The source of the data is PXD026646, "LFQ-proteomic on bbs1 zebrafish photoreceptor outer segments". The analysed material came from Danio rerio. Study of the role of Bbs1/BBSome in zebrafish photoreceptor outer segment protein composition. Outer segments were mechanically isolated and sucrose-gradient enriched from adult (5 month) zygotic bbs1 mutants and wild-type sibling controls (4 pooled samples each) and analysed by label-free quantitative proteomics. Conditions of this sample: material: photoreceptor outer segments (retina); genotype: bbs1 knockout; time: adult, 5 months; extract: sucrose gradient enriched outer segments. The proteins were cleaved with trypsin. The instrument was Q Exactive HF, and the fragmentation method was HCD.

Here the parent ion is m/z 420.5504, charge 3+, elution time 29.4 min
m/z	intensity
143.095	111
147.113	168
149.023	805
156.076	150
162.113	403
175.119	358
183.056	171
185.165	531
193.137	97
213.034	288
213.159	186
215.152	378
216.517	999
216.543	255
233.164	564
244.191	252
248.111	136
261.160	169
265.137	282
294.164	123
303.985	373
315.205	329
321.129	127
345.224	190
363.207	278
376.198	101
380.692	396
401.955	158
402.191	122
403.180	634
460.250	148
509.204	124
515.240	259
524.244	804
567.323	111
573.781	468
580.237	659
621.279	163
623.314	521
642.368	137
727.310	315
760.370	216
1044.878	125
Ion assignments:
  175.12 y1 +R
  345.22 y3 +VA
  460.25 y4 +D
  623.31 y5 +Y
  760.37 y6 +H
  380.69 y6++
  524.24 y9++ +GTE
  573.78 y10++ +V
  213.16 b2 +IV
  515.24 y9-H2O++
  185.17 a2
Best candidate: IVGTEHYDVAR
Chance of being right: 0.99
Monoisotopic mass: 1258.6306 Da
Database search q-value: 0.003
Protein match: ATP synthase subunit beta (atp5f1b, A8WGC6)
Protein's organism: Danio rerio
Specificity: one end was not made by the enzyme